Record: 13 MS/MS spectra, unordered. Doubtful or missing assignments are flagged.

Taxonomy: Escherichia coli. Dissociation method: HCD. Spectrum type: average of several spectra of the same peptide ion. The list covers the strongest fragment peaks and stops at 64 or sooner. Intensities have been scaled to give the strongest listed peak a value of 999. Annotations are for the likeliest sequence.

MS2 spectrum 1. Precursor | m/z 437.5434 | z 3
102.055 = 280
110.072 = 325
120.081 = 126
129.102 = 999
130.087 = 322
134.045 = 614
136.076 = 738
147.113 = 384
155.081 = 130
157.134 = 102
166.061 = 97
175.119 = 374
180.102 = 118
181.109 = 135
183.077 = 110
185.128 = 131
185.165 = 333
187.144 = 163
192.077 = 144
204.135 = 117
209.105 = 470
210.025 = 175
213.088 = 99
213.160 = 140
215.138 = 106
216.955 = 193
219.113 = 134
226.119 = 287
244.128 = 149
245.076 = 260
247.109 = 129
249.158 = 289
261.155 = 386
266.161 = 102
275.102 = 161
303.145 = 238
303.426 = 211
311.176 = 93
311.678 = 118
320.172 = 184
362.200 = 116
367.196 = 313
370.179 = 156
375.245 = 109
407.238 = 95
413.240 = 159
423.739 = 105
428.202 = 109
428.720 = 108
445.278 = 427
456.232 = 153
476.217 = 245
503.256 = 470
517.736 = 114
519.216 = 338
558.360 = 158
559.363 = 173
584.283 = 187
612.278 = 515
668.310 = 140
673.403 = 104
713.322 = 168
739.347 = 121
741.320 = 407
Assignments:
y1 +R	175.119
y4 +HGS	456.232
y6 +PD	668.310
y7 +A	739.347
y7++	370.179
y9++ +PD	476.217
b2 +VI	213.160
a2	185.165
imm(H)	110.072
Match: VIM[Oxidation]PDAPDHGSR (0.90)

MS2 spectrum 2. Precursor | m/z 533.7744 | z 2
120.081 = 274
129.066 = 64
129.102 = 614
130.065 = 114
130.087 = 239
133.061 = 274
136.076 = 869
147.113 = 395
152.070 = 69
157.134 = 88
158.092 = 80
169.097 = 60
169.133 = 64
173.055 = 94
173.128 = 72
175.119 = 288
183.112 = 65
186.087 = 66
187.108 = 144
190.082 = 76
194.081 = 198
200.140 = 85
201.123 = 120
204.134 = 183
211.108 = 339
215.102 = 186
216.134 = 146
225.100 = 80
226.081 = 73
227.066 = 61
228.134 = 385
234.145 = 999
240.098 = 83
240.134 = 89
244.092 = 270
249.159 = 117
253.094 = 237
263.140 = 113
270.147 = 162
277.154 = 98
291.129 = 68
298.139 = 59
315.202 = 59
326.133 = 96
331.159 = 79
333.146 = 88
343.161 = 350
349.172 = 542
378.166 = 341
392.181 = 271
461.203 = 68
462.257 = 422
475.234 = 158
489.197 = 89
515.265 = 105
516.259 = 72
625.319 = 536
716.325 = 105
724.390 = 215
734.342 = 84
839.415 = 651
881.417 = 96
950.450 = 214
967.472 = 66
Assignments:
y1 +K	147.113
y2 +S	234.145
y3 +D	349.172
y4 +L	462.257
y5 +Y	625.319
y6 +V	724.390
y7 +D	839.415
y8 +Q	967.472
b2 +VQ	228.134
b3 +D	343.161
y1-H2O	129.102
y1-NH3	130.087
y2-H2O	216.134
y3-H2O	331.159
y8-NH3	950.450
y8-H2O++	475.234
b2-NH3	211.108
b3-NH3	326.133
a2	200.140
DV-CO internal	187.108
DV internal	215.102
QD internal	244.092
YL-CO internal	249.159
VY internal	263.140
YL internal	277.154
DVY internal	378.166
YLD internal	392.181
imm(Y)	136.076
Match: VQDVYLDSK (0.99)

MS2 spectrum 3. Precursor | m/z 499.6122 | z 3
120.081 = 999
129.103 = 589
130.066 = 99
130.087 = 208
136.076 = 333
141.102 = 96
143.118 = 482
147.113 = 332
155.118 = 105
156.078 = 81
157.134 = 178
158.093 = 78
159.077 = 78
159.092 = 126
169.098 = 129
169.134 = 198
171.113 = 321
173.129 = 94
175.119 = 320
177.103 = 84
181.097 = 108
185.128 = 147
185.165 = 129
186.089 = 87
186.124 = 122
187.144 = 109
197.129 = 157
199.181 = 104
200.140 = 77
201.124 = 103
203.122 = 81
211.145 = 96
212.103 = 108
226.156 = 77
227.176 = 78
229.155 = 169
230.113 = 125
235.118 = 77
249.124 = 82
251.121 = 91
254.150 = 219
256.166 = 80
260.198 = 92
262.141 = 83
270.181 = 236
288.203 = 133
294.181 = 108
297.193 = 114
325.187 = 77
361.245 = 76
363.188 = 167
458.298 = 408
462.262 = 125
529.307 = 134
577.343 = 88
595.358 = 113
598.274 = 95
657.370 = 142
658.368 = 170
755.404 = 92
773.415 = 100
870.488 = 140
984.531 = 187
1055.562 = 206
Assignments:
y1 +K	147.113
y2 +L	260.198
y3 +T	361.245
y4 +P	458.298
y5 +H	595.358
y7 +FQ	870.488
y8 +N	984.531
y9 +A	1055.562
b2 +VA	171.113
y1-H2O	129.103
y1-NH3	130.087
y5-H2O	577.343
a2	143.118
a3	200.140
AGT-H2O internal	212.103
AGT internal	230.113
imm(F)	120.081
Match: VAGTLANFQHPTLK (0.99)

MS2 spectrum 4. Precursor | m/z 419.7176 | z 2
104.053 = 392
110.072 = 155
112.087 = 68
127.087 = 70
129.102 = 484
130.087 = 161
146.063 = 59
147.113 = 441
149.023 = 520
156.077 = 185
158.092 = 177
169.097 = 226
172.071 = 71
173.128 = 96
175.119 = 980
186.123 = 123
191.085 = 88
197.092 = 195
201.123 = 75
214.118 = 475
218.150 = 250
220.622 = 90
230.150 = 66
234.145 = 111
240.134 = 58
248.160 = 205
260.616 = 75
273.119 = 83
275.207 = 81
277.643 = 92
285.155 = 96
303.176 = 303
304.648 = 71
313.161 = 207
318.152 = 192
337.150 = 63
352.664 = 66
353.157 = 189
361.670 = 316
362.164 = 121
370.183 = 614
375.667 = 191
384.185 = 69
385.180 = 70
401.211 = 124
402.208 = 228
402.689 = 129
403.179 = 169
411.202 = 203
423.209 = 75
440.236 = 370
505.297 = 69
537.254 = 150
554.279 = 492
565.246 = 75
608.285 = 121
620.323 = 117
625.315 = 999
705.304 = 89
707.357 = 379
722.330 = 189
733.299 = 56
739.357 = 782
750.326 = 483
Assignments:
y1 +R	175.119
y2 +Q	303.176
y3 +H	440.236
y4 +N	554.279
y4++	277.643
y5 +A	625.315
y5++	313.161
y6 +N	739.357
y6++	370.183
b2 +VN	214.118
b3 +A	285.155
y1-NH3	158.092
y3-NH3	423.209
y4-NH3	537.254
y5-NH3	608.285
y5-NH3++	304.648
y6-NH3	722.330
y6-NH3++	361.670
b2-NH3	197.092
a2	186.123
prec-NH3++	411.202
imm(H)	110.072
imm(R-NH3)	112.087
Match: VNANHQR (0.99)

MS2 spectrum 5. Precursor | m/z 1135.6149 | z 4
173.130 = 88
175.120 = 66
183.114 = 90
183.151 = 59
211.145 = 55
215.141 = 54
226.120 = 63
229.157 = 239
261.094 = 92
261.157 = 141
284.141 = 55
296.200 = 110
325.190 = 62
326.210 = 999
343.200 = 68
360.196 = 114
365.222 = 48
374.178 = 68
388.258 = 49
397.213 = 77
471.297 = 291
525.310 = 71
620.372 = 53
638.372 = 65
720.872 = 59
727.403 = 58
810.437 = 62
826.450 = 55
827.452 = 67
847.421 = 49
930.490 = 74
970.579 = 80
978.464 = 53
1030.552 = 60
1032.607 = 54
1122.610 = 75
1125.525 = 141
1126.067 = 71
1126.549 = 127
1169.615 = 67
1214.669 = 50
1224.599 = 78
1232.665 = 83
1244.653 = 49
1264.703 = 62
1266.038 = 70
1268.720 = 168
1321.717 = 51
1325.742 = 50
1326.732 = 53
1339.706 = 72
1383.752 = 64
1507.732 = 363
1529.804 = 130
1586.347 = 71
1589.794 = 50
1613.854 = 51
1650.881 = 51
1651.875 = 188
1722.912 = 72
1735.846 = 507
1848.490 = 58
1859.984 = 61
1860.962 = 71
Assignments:
y2 +NK	261.157
y4 +PI	471.297
y11	1325.742
y14 +PND	1651.875
y15 +A	1722.912
y16 +H	1859.984
y16++	930.490
y18++ +SL	1030.552
y20++ +AI	1122.610
y22++ +AL	1214.669
y24++ +DV	1321.717
y28++	1529.804
y29++ +L	1586.347
y34++	1848.490
y34+++	1232.665
b2-H2O	183.114
b3-H2O	296.200
b8-H2O	727.403
a2	173.130
PIN internal	325.190
SGVV internal	343.200
PALD internal	397.213
PALDK internal	525.310
y11 isotope	1326.732
y16 isotope	1860.962
Match: VTLSTSGVVPALDKLGDMIDVALAISLHAPNDEIRDEIVPINK (0.90)

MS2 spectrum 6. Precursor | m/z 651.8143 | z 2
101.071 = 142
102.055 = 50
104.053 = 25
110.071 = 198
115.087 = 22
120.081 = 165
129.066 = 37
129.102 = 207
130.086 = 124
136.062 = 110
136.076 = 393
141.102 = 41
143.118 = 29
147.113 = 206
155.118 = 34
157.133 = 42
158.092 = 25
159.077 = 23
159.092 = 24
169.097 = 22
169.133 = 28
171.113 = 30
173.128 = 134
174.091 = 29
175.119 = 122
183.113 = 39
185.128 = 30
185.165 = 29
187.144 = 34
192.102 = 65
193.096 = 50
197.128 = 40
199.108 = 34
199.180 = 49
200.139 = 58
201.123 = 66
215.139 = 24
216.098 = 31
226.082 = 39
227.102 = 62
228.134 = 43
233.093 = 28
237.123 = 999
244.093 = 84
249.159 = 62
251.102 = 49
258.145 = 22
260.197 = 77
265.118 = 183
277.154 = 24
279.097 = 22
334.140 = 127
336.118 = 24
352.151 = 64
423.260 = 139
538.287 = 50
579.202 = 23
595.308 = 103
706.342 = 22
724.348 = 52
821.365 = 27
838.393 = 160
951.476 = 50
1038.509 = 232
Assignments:
y1 +K	147.113
y2 +I	260.197
y3 +Y	423.260
y4 +N[Deamidated]	538.287
y5 +G	595.308
y6 +E	724.348
y7 +N	838.393
y8 +I	951.476
y9 +S	1038.509
b2 +TY	265.118
b3 +S	352.151
y1-H2O	129.102
y1-NH3	130.086
y6-H2O	706.342
y7-NH3	821.365
b3-H2O	334.140
a2	237.123
SI-CO internal	173.128
SI-H2O internal	183.113
IN-CO internal	200.139
SI internal	201.123
NE-CO internal	216.098
NE-H2O internal	226.082
IN internal	228.134
YS-H2O internal	233.093
NE internal	244.093
YI-CO internal	249.159
YS internal	251.102
YI internal	277.154
N[Deamidated]Y internal	279.097
GN[Deamidated]Y internal	336.118
imm(E)	102.055
imm(Y)	136.076
Match: TYSINEGN[Deamidated]YIK (0.99)

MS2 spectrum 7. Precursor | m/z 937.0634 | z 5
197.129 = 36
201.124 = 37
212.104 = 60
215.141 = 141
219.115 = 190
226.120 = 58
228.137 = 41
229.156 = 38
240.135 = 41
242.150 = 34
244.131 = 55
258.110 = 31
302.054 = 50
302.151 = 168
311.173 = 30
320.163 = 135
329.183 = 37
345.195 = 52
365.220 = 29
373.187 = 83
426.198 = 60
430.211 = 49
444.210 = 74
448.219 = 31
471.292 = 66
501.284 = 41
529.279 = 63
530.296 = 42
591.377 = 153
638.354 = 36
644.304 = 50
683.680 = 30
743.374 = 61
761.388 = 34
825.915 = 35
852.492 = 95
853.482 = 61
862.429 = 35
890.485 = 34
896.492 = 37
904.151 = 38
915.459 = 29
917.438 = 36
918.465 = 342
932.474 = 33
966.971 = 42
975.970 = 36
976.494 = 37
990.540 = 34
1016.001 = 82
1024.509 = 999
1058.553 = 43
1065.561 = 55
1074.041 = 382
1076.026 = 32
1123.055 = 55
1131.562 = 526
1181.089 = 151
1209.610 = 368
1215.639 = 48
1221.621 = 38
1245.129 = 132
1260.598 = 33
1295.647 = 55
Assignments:
y4	591.377
y16++	918.465
y17++ +D	975.970
y18++ +P	1024.509
y19++ +V	1074.041
y20++ +D	1131.562
y21++ +V	1181.089
y22++ +G	1209.610
y23++ +A	1245.129
y24++ +T	1295.647
y5-NH3++	345.195
y11-NH3	1221.621
y13-NH3++	743.374
y17-H2O++	966.971
y18-NH3++	1016.001
y20-NH3++	1123.055
VP internal	197.129
LT internal	215.141
FA internal	219.115
ATA-H2O internal	226.120
AGV internal	228.137
ATA internal	244.131
FAT-H2O internal	302.151
FAT internal	320.163
TAGV internal	329.183
Match: VLLTN[Deamidated]YPSQTGQDLAN[Deamidated]RFATAGVDVPDSVFYTSAMATADFLRR (0.60)

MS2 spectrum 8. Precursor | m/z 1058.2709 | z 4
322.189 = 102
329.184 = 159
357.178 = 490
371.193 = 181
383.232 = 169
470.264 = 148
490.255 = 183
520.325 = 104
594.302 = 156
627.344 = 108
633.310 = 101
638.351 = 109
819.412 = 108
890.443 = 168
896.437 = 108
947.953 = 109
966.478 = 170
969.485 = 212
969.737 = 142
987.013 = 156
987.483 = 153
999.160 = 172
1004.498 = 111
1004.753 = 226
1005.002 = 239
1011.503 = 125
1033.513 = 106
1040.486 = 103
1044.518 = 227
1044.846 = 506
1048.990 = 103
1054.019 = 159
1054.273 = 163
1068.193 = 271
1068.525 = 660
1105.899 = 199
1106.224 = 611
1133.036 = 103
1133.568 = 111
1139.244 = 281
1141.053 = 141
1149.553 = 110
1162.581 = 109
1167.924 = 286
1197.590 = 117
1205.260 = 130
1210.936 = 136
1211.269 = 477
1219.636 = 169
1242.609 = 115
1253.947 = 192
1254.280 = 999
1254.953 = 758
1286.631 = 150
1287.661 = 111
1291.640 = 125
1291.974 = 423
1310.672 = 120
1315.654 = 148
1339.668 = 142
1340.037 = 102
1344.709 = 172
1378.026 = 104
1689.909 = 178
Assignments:
y7++	490.255
y14++	890.443
y15++ +D	947.953
y17++ +SD	1048.990
y19++ +AL	1141.053
y20++ +I	1197.590
y22++ +LL	1310.672
y25+++ +MN[Deamidated]E	999.160
y26+++ +H	1044.846
y27+++ +A	1068.525
y28+++ +I	1106.224
y29+++ +V	1139.244
y31+++ +ES	1211.269
y32+++ +E	1254.280
y33+++ +I	1291.974
y34+++ +A	1315.654
y35++++ +A	1004.753
y36++++ +D	1033.513
b4	357.178
b5 +I	470.264
y17-NH3++	1040.486
b9-H2O	896.437
a4	329.184
prec-NH3++++	1054.019
IAH internal	322.189
DAAI internal	371.193
y35++++ isotope	1005.002
prec-NH3++++ isotope	1054.273
Match: VDAAIEESVIAHMN[Deamidated]ELLIALSDDAELSREDRYTQQQR (0.90)

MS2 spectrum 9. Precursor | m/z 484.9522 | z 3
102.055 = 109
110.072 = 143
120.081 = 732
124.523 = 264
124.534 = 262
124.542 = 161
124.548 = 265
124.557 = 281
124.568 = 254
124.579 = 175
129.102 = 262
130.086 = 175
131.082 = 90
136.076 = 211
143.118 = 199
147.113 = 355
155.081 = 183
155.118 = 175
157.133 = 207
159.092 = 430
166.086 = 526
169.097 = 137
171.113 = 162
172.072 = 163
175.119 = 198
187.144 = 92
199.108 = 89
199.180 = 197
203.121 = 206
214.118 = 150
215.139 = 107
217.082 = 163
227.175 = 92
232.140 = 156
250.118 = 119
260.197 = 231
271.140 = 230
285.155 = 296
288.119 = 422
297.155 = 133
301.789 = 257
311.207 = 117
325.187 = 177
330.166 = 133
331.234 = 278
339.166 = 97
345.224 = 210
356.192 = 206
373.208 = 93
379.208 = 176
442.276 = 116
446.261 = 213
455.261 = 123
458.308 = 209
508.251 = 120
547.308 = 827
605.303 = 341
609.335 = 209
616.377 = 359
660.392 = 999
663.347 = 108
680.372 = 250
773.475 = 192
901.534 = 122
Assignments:
y1 +K	147.113
y2 +L	260.197
y3 +A	331.234
y4 +D	446.261
y5 +T	547.308
y6 +L	660.392
y7 +I	773.475
y9 +GA	901.534
b2 +VN	214.118
b3 +G	271.140
b5 +IA	455.261
b7 +PG	609.335
b8 +A	680.372
y1-H2O	129.102
y1-NH3	130.086
b8-NH3	663.347
NGI internal	285.155
TDA internal	288.119
APGA internal	297.155
LTD internal	330.166
NGIA internal	356.192
Match: VNGIAPGAILTDALK (0.99)

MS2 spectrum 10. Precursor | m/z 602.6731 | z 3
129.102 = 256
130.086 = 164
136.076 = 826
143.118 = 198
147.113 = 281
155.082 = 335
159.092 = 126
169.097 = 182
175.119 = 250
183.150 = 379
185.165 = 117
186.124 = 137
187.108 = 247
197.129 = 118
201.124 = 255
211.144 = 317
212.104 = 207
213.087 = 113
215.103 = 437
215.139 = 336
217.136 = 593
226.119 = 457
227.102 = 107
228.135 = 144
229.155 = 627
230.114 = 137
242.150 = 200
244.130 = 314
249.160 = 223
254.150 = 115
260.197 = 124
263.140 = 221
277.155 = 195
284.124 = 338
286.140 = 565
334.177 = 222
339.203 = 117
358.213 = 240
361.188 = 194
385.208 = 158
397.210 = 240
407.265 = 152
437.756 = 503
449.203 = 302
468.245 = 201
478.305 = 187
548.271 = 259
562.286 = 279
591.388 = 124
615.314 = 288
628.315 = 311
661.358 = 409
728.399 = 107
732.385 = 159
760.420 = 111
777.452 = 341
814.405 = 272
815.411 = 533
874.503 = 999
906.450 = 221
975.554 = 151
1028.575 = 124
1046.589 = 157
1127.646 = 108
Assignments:
y1 +K	147.113
y2 +I	260.197
y3 +F	407.265
y4 +A	478.305
y5 +I	591.388
y7 +GE	777.452
y8 +P	874.503
y8++	437.756
y9 +T	975.554
y10 +A	1046.589
b2 +VD	215.103
b3 +A	286.140
b4 +V	385.208
b5 +Y	548.271
b6 +I	661.358
b7 +V	760.420
y1-H2O	129.102
y1-NH3	130.086
y10-H2O	1028.575
y11-H2O	1127.646
a2	187.108
PGE internal	284.124
AVY internal	334.177
PGEI internal	397.210
DAVY internal	449.203
PGEIA internal	468.245
PGEIAF internal	615.314
imm(Y)	136.076
Match: VDAVYIVATPGEIAFIK (0.99)

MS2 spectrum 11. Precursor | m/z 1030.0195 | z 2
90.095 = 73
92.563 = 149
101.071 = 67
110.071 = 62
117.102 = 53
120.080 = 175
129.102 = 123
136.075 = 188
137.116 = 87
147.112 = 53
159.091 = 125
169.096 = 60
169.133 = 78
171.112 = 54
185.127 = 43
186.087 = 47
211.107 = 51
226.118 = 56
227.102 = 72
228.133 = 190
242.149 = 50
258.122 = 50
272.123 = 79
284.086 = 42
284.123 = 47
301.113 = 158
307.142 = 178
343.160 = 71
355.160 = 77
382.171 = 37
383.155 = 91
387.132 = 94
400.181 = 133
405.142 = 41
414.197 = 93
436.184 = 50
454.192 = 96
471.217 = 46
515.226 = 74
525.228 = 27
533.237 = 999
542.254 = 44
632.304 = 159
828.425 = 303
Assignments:
y1 +K	147.112
y3 +GC	307.142
y4 +E	436.184
y5 +P	533.237
y6 +V	632.304
y8 +PV	828.425
b2 +VQ	228.133
b4 +GD	400.181
y1-H2O	129.102
y5-H2O	515.226
b2-NH3	211.107
b4-H2O	382.171
b4-NH3	383.155
VA internal	171.112
QG internal	186.087
PE internal	227.102
VAA internal	242.149
AW internal	258.122
GDV internal	272.123
PEG internal	284.123
QGD internal	301.113
GDVA internal	343.160
PEGC internal	387.132
imm(Q)	101.071
imm(F)	120.080
imm(W)	159.091
Match: VQGDVAAWFGSLPVVPEGCK (0.90)

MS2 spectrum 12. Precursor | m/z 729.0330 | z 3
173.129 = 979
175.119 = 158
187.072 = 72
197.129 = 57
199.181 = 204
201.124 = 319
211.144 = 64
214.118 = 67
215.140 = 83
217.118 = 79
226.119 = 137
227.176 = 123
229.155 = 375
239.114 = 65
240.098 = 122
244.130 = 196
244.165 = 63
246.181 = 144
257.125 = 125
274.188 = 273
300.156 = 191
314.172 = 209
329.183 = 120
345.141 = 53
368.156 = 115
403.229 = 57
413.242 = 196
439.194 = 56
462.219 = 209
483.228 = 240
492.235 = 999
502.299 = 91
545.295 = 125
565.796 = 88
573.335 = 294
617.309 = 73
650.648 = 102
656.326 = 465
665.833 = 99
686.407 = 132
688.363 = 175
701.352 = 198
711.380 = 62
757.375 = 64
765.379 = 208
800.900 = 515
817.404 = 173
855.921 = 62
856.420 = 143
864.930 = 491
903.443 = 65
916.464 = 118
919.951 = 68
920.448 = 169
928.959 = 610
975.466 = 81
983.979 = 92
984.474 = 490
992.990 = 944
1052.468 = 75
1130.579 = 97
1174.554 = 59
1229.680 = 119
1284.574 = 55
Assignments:
y1 +R	175.119
y2 +V	274.188
y3 +E	403.229
y4 +V	502.299
y5 +A	573.335
y6 +D	688.363
y7 +E	817.404
y10 +EEV	1174.554
y11++ +R	665.833
y12++ +A	701.352
y13++ +Q	765.379
y14++ +A	800.900
y15++ +Q	864.930
y16++ +Q	928.959
y17++ +Q	992.990
b2 +TV	201.124
b3 +Q	329.183
y15-H2O++	855.921
y15-NH3++	856.420
y16-H2O++	919.951
y16-NH3++	920.448
y17-H2O++	983.979
y17-NH3++	984.474
a2	173.129
DA internal	187.072
QQ internal	257.125
AVE internal	300.156
Match: TVQQQAQAREEVEDAVEVR (0.99)

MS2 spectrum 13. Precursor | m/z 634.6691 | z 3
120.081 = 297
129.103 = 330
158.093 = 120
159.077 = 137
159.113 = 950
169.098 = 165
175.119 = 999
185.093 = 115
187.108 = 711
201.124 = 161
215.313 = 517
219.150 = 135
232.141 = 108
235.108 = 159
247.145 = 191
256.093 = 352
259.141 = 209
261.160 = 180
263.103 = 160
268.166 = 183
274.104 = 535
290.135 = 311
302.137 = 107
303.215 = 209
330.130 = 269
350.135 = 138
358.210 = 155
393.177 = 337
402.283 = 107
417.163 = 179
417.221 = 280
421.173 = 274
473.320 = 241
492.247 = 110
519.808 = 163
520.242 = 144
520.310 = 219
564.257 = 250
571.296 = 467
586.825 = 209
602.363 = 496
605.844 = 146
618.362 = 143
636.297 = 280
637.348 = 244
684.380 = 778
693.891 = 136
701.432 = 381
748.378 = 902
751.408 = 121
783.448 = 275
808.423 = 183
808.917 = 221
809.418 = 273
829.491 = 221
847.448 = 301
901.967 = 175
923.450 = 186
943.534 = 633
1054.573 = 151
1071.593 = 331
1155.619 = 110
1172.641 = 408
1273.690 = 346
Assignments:
y1 +R	175.119
y2 +K	303.215
y3 +V	402.283
y4 +A	473.320
y5 +E	602.363
y6 +V	701.432
y7 +Q	829.491
y8 +N	943.534
y9 +Q	1071.593
y10 +T	1172.641
y10++	586.825
y11 +T	1273.690
y11++	637.348
y12++ +L	693.891
y13++ +D	751.408
y14++ +D	808.917
y16++ +SV	901.967
b2 +VS	187.108
y1-NH3	158.093
y9-NH3	1054.573
y10-NH3	1155.619
b2-H2O	169.098
b3-H2O	268.166
a2	159.113
SVD internal	302.137
VDD internal	330.130
SVDD internal	417.163
y14++ isotope	809.418
Match: VSVDDLTTQNQVEAVKR (0.99)